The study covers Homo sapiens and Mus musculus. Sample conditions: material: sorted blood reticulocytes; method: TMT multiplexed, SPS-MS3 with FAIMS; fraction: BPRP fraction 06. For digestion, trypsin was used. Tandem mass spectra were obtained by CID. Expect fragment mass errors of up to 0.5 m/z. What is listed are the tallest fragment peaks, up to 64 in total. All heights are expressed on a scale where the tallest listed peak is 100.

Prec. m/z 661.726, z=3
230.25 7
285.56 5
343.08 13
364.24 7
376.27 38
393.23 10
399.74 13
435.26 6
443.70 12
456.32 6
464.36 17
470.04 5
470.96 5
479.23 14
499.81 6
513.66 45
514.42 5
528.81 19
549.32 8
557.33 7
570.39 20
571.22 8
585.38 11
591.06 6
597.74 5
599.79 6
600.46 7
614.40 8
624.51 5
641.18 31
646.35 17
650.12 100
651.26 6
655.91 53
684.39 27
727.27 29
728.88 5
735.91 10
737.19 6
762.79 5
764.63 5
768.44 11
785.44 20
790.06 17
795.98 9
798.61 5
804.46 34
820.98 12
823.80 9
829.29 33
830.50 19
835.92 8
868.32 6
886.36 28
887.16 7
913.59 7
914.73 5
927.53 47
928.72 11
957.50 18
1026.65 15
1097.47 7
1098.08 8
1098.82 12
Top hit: (+229.16)-ILTGLAEVATTNGHK(+229.16), high
Modifications: a TMT 6/10/11-plex tag on the N-terminus and a TMT 6/10/11-plex tag on K15; Molecular formula: C82[13C]8H153N21[15N]2O26; Monoisotopic mass: 1982.1566 Da; Share of listed intensity explained: 65%; Bonds covered: 13 of 14; Neutral mass: 1982.156 Da; Residues the ladder does not order: L5-A6
Assigned peaks:
376.27	y1
393.23	y5++
399.74	b6++
443.70	y6++
456.32	b2
464.36	b7++
479.23	y7++
513.66	b8++
528.81	y8++
549.32	b9++
557.33	b3
570.39	y3
571.22	y3 M+1
599.79	b10++
614.40	b4
650.12	b11++
655.91	precursor-H2O+++
684.39	y4
735.91	b13++
764.63	y13++
768.44	y5-NH3
785.44	y5
798.61	b6
804.46	b14++
820.98	y14++
886.36	y6
927.53	b7
928.72	b7 M+1
957.50	y7
1026.65	b8